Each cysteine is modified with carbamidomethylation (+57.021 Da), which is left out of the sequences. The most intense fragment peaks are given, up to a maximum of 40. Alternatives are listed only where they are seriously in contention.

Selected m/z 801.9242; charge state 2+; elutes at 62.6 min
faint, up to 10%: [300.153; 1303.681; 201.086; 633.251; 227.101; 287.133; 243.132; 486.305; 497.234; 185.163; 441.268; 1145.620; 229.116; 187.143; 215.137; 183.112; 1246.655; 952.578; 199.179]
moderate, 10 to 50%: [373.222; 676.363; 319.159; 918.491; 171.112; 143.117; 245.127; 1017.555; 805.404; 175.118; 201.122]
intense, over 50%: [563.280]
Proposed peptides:
- VAEGTQVLELPFKGD, probability 99%
Modifications: none
Elemental formula: C72H115N17O24
Theoretical neutral mass: 1601.8301 Da
Error: +2.3 ppm
Share of listed intensity explained: 87%
Backbone bonds with an ion: 10 of 14
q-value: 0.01
Cleavage: one end was not made by the enzyme
Residues the ladder does not order: V1-A2, P11-F12, K13-D15
Identified fragments:
143.12,a2
171.11,b2
201.09,int. AE
215.14,int. LE-CO
243.13,int. LE
245.13,int. PF
287.13,int. GTQ
300.15,b3
319.16,y3
373.22,int. PFK
486.31,int. LPFK
563.28,y5
676.36,y6
805.40,y7
918.49,y8
1017.56,y9
1145.62,y10
1246.66,y11
1303.68,y12

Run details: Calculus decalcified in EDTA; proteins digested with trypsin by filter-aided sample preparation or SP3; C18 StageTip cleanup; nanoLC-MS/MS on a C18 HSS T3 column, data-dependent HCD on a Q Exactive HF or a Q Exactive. The sample: organism: Homo sapiens; material: dental calculus (ancient). The protease used was trypsin. Instrument = Q Exactive HF.